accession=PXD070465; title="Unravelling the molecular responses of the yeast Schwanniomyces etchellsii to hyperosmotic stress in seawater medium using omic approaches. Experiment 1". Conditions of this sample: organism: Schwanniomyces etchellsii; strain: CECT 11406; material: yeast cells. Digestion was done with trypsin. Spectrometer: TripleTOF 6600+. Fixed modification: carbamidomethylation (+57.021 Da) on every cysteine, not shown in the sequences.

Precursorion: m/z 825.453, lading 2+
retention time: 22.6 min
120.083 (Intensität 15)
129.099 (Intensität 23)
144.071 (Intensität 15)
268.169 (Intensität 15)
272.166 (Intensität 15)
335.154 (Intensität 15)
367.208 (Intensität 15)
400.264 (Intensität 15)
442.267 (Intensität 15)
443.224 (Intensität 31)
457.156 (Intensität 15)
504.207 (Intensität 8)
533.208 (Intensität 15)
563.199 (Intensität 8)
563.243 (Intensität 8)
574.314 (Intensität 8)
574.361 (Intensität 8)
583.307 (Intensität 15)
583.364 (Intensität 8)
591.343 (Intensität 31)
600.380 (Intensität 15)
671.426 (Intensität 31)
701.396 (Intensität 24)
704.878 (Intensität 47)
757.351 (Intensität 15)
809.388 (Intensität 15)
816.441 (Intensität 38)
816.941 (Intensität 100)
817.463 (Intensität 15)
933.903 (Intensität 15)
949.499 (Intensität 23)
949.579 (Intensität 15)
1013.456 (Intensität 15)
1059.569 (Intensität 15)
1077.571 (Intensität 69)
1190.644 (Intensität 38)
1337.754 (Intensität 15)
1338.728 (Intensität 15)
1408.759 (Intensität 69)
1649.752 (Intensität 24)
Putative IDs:
1. QLAFIQYDASIKPR, probability 0.99
PTMs: none | Chemical formula: C76H120N20O21 | Calculated mass: 1648.8937 Da | Explained intensity: 59% | Cleavages seen: 7 of 13 | Order not shown by the fragments: Q1-L2, A3-F4, Y7-D8, S10-I11, K12-R14
Labelled peaks: y(3) (400.264) | y(5) (600.380) | y(6) (671.426) | y(8) (949.499) | y(9) (1077.571) | y(10) (1190.644) | y(12) (1408.759) | y(12) 2+ (704.878) | b(6) (701.396) | y(5)-NH3 (583.364) | y(9)-H2O (1059.569) | b(4)-NH3 (443.224) | precursor-H2O 2+ (816.441) | precursor-NH3 2+ (816.941) | F immonium (120.083)